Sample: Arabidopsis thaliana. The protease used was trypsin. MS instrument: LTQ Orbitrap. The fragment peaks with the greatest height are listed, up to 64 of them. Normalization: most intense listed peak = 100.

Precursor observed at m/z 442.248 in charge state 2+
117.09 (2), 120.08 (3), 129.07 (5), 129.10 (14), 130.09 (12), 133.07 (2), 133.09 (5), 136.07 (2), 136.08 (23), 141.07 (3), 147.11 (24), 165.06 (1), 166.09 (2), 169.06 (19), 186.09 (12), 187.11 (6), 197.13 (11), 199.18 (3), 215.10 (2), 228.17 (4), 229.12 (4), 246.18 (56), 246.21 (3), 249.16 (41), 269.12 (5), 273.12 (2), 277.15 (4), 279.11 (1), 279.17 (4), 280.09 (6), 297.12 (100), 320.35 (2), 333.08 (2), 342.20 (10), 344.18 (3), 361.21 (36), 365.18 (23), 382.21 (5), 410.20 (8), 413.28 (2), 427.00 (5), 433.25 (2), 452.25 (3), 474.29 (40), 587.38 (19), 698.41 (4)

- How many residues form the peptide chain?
  The peptide is 8 residues long.

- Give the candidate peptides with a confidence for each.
  [Gln->pyro-Glu]-QGQLLDVK
Match confidence: 99%
Not ruled out: none

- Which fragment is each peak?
  129.10 -> y1-H2O, 130.09 -> y1-NH3, 141.07 -> a2, 147.11 -> y1, 169.06 -> b2, 186.09 -> GQ internal, 187.11 -> DV-CO internal, 215.10 -> DV internal, 228.17 -> y2-H2O, 229.12 -> LD internal, 246.18 -> y2, 269.12 -> a3, 279.11 -> b3-H2O, 280.09 -> b3-NH3, 297.12 -> b3, 342.20 -> LLD internal, 344.18 -> y3-NH3, 361.21 -> y3, 382.21 -> a4, 410.20 -> b4, 433.25 -> prec-H2O^2, 474.29 -> y4, 587.38 -> y5, 698.41 -> y6-NH3